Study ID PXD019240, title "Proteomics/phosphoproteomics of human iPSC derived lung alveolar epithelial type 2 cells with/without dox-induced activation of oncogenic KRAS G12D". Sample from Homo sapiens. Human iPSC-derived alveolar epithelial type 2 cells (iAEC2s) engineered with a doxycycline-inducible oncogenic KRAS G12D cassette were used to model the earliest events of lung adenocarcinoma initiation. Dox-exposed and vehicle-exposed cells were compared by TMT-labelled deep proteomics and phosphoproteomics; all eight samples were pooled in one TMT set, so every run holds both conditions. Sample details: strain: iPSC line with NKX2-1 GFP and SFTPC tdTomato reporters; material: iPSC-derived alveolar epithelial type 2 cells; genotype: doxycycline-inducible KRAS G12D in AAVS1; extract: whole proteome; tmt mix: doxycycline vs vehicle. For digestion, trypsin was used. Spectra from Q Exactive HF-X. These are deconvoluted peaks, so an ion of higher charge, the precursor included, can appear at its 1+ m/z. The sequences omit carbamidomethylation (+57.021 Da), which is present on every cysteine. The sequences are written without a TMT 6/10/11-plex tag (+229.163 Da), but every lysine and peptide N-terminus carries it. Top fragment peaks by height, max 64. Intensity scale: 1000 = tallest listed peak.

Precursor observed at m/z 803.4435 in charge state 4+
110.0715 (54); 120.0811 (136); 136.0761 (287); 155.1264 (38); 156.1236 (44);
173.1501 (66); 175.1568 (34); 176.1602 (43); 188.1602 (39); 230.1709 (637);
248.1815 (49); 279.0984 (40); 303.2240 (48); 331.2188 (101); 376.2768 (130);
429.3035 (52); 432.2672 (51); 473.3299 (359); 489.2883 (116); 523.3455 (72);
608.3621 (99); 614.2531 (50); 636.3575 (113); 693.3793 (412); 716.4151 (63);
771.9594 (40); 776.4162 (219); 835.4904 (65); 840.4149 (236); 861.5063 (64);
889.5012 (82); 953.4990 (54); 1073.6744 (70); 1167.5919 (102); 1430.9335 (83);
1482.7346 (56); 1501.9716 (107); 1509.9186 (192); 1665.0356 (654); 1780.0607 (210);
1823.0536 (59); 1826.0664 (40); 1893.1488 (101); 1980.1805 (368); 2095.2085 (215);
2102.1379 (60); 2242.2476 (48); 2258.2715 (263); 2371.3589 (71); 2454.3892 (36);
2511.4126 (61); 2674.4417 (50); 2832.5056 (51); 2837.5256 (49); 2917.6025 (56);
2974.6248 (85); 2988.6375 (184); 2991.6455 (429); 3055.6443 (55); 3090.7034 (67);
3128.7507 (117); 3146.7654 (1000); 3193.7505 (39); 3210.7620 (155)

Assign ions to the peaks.
1665.0356 = y8+, 230.1709 = cleaved tag, 693.3793 = b5+, 1980.1805 = y11+, 473.3299 = y2+, 136.0761 = immonium Y, 2258.2715 = y13+, 840.4149 = b6+, 776.4162 = b6-CH4SO+, 2095.2085 = y12+, 1780.0607 = y9+, 3210.7620 = precursor+, 120.0811 = immonium F, 376.2768 = y1+, 489.2883 = b3+, 636.3575 = b4+, 1501.9716 = y7+, 1167.5919 = b9-CH4SO+, 1893.1488 = y10+, 331.2188 = b1+, 608.3621 = a4+, 1430.9335 = y6+, 889.5012 = b7-CH4SO+, 2371.3589 = y14+, 1073.6744 = y5+, 716.4151 = y4+, 2511.4126 = y16-CH4SO+, 1482.7346 = b12-CH4SO+, 953.4990 = b7+, 429.3035 = int. AK, 432.2672 = b2+, 2674.4417 = b18-CH4SO+, 303.2240 = a1+, 279.0984 = int. YD, 2454.3892 = y15-CH4SO+

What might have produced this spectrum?
TTGFGM[+15.9949]IYDSLDYAKKNEPK
Probability correct: 0.99
Close rivals: none in contention